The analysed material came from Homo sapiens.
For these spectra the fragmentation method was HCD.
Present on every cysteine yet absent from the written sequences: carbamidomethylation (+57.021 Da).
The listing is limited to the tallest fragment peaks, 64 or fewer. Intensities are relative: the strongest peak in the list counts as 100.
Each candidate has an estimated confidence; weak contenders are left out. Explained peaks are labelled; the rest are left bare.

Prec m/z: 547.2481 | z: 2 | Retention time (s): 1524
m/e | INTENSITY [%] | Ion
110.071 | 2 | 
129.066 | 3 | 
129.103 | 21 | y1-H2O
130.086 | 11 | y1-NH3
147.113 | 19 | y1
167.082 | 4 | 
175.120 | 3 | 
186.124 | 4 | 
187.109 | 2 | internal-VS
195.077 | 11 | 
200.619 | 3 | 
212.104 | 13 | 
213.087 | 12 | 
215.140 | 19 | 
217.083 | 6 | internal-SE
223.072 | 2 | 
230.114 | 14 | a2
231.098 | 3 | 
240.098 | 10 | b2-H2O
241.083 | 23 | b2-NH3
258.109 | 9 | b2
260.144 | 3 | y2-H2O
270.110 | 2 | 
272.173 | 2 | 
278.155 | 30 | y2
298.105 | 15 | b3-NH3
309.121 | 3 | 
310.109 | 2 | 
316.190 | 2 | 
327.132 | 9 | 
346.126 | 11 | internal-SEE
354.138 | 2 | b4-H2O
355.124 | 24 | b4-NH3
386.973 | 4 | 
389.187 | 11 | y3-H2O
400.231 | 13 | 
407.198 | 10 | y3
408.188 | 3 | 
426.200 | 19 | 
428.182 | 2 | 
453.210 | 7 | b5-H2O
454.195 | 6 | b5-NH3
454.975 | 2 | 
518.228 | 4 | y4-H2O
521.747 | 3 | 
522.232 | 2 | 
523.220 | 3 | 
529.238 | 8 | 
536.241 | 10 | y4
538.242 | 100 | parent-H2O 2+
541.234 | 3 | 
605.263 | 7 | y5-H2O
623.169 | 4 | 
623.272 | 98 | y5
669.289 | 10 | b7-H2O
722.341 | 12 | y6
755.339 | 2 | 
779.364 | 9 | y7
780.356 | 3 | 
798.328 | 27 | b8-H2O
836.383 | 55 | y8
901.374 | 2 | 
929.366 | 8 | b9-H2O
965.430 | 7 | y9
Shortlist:
* QEGGVSEEMK	firm
Chemical formula: C43H72N12O19S
Precursor mass error: +5.4 ppm
Intensity explained: 77%
Bonds covered: 9 of 9
From protein: Raftlin (RFTN1, Q14699)
Residues: 500-509
Taxon: Homo sapiens
Measured neutral mass: 1092.482 Da
Residues whose order the peaks leave open: none